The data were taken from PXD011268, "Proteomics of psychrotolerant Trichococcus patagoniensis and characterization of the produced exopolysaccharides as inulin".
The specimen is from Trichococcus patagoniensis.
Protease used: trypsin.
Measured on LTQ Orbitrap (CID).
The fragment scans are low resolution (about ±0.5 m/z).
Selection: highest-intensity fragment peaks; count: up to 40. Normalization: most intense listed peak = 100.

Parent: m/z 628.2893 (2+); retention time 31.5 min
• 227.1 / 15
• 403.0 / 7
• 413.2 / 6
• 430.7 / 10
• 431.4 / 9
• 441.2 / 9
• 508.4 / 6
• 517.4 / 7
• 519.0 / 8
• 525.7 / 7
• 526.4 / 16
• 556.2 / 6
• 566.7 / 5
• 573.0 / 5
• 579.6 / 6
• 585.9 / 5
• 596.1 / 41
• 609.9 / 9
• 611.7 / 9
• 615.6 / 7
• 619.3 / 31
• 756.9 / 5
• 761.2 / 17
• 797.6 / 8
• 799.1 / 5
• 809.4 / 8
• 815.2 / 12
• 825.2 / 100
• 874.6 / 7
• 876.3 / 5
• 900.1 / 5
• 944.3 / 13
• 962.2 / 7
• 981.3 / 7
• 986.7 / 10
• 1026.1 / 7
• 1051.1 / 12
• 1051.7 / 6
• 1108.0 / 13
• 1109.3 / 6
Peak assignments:
- 441.2: y3 +FFK
- 556.2: y4 +D
- 825.2: y7 +PTA
- 1051.1: y9 +PE
- 526.4: y9(2+)
- 1108.0: y10 +G
- 430.7: b4
- 815.2: b8
- 962.2: b9 +F
- 1109.3: b10 +F
- 944.3: b9-H2O
- 403.0: a4
- 619.3: parent-H2O(2+)
Hits:
1) M[Oxidation]GPEPTADFFK [confident, 99%]
PTMs: oxidation on M1; Theoretical neutral mass: 1254.5591 Da; Precursor mass error: +4.0 ppm; Intensity explained: 51%; Backbone bonds with an ion: 7 of 10; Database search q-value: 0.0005; Source protein: Formamidopyrimidine-DNA glycosylase (mutM, A0A2T5IQX8); Position in protein: 134-144; Organism: Trichococcus patagoniensis; Precursor neutral mass: 1254.564 Da